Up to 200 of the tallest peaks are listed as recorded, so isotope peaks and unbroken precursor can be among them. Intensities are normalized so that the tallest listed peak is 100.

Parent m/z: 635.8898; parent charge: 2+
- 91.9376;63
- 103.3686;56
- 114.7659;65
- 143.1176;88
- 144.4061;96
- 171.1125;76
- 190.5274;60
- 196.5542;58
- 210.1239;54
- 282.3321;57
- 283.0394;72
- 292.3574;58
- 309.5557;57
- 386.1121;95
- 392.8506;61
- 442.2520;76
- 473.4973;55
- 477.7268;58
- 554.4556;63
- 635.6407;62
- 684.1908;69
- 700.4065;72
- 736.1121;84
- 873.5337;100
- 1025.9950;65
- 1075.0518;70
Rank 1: AVVQLLLQTSAK
ID confidence: uncertain, 60%
Measured neutral mass: 1269.765 Da
Explained peaks: 143.12 a2 | 171.11 b2 | 873.53 y8

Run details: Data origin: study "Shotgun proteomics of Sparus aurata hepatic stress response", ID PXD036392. The specimen is from Sparus aurata. Sample details: material: liver; trial: overcrowding; time: 54 days. Cleavage enzyme: trypsin. Tandem mass spectra were obtained on Q Exactive.